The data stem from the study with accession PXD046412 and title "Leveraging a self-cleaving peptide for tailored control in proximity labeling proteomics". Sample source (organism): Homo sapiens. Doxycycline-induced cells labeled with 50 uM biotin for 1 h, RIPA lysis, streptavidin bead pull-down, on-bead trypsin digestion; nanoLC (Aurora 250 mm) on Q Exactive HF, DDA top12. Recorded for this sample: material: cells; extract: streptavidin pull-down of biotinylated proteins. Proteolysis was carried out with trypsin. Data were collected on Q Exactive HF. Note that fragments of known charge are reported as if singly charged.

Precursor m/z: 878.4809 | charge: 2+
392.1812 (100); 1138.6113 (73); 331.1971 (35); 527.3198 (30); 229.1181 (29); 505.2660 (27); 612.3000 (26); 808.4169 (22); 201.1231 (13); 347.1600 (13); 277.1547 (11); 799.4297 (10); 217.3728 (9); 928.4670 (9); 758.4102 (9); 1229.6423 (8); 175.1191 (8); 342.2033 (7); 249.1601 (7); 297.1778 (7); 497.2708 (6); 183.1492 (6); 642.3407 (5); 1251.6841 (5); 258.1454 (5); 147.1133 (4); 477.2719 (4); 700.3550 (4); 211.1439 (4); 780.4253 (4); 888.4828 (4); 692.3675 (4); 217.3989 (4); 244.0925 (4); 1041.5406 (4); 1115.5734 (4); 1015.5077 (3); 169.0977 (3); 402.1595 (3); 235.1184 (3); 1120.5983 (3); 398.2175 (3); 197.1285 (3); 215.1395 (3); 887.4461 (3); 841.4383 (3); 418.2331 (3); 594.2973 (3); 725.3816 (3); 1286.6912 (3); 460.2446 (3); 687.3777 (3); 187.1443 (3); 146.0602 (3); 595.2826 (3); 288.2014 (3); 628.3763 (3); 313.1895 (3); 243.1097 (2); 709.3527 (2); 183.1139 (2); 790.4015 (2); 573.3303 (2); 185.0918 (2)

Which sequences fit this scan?
DLYLIPLSAQDPVPSK 0.99

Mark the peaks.
392.18 [b3], 1138.61 [y11], 331.20 [y3], 527.32 [y5], 229.12 [b2], 505.27 [b4], 612.30 [internal PLSAQD], 201.12 [a2], 277.15 [internal LY], 928.47 [y9], 1229.64 [b11], 249.16 [internal LY-CO], 497.27 [internal PLSAQ], 183.15 [internal IP-CO], 642.34 [y6], 1251.68 [y12], 147.11 [y1], 477.27 [a4], 211.14 [internal IP], 244.09 [internal QD], 1041.54 [y10], 402.16 [internal SAQD], 1120.60 [y11-H2O], 197.13 [internal PV], 841.44 [y8], 313.19 [y3-H2O], 185.09 [internal PS]

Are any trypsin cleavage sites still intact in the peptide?
Zero missed sites.

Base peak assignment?
Assignment for m/z 392.1812: b3, i.e. the first 3 residues (DLY), charge 1+.

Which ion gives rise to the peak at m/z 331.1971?
m/z 331.1971 represents y3, namely the last 3 residues (PSK), charge 1+.

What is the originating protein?
Death-inducer obliterator 1 (DIDO1, Q9BTC0), residues 1158 to 1173.